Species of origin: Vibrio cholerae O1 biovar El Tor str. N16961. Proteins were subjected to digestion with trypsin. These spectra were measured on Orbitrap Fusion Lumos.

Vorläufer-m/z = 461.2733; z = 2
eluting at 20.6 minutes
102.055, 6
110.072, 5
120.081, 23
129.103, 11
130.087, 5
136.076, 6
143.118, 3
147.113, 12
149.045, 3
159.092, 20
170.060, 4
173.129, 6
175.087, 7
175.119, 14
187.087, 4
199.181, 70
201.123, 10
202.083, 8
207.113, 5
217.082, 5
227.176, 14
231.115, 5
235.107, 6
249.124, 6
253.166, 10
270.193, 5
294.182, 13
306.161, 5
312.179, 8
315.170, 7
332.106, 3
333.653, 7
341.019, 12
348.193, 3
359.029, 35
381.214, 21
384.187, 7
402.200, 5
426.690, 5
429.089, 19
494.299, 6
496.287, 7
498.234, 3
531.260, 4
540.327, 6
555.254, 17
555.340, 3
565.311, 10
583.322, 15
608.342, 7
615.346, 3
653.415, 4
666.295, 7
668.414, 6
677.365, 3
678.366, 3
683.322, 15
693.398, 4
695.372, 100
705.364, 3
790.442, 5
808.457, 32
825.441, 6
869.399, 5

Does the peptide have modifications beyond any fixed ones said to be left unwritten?
Modifications to report: none.

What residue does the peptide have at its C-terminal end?
Lysine [K].

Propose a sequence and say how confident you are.
1. LLSNLSFK	confident

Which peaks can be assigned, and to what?
147.113	y1
294.182	y2
381.214	y3
494.299	y4
608.342	y5
695.372	y6
348.193	y6 2+
808.457	y7
227.176	b2
129.103	y1-H2O
130.087	y1-NH3
677.365	y6-H2O
790.442	y7-H2O
199.181	a2
173.129	internal-LS-CO
201.123	internal-LS
202.083	internal-SN
207.113	internal-SF-CO
235.107	internal-SF
402.200	internal-SNLS
120.081	imm F

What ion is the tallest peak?
m/z 695.372 is identified as y6, representing the last 6 residues (SNLSFK), charge 1+.

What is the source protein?
3-ketoacyl-CoA thiolase (fadI, Q9KT59), residues 158 to 165.